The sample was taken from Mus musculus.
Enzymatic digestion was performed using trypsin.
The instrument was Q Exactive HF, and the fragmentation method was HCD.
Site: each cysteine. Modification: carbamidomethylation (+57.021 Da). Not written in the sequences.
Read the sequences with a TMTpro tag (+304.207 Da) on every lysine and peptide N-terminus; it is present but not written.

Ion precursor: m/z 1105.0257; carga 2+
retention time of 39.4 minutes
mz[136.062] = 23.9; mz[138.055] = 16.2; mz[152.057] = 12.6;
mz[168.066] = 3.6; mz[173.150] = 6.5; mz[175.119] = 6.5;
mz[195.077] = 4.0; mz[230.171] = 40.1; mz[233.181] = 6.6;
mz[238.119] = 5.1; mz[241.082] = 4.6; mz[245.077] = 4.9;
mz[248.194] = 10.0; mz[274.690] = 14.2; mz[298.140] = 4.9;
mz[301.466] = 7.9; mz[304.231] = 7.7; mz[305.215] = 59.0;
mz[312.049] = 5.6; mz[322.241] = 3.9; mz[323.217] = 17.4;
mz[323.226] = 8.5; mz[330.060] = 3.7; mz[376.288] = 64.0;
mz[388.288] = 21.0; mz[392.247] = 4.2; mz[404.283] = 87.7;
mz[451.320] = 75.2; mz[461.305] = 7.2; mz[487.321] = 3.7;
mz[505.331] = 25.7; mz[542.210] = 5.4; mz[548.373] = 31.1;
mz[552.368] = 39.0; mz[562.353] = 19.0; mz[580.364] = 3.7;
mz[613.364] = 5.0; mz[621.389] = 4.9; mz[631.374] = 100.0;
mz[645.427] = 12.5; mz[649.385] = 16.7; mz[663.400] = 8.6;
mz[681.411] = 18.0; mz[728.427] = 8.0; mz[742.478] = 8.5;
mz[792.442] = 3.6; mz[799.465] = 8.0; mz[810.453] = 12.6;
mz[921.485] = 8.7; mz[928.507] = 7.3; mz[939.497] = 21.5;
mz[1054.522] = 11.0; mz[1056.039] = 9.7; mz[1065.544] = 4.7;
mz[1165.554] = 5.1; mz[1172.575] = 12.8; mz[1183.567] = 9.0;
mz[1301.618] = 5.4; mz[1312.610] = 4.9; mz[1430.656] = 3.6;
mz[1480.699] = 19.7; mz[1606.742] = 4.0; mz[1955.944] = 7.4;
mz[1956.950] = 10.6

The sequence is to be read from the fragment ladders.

Precursor m/z = 1105.0257, charge = 2+, neutral mass = 2208.037 Da.

y series, read from the C-terminus, beginning at water plus a proton (19.018):
y1 451.320: +432.302 = K(+304.21)
y2 552.368: +101.048 = T
y3 681.411: +129.043 = E
y4 810.453: +129.042 = E
y5 939.497: +129.044 = E
y6 1054.522: +115.025 = D
y7 1183.567: +129.045 = E
y8 1312.610: +129.043 = E
y10 1480.699: +168.089 = possibly A + P
Final y -> MH+: 728.35 = a gap, not read here

b ladder, read from the N-terminal end, beginning with a proton (1.007):
b1 404.283: +403.276 = V with the terminal +304.21
b2 505.331: +101.048 = T
b3 562.353: +57.022 = G

The complement of y 1480.699 lies 167.00 from b 562.353: S(+79.97)

That gives VTGS[Phospho][gap 168.089]EEDEEETK; these steps do not settle the rest.

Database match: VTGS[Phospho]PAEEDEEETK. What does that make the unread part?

- PA: calculated 168.090, observed 168.089
The whole peptide comes to 2208.033 Da, against 2208.037 measured.

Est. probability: 0.99
Assignments:
y1+	451.320
y2+	552.368
y3+	681.411
y4+	810.453
y5+	939.497
y6+	1054.522
y7+	1183.567
y8+	1312.610
y10+	1480.699
b1+	404.283
b2+	505.331
b3+	562.353
y3-H2O+	663.400
y4-H2O+	792.442
y5-H2O+	921.485
y7-H2O+	1165.554
y12-H3PO4+	1606.742
b2-H2O+	487.321
b4-H3PO4+	631.374
b5-H3PO4+	728.427
b6-H3PO4+	799.465
b7-H3PO4+	928.507
b9-H3PO4+	1172.575
b10-H3PO4+	1301.618
b11-H3PO4+	1430.656
a1+	376.288
prec-H3PO4++	1056.039
internal-ED	245.077
internal-PAE	298.140
internal-PAEED	542.210
whole tag	305.215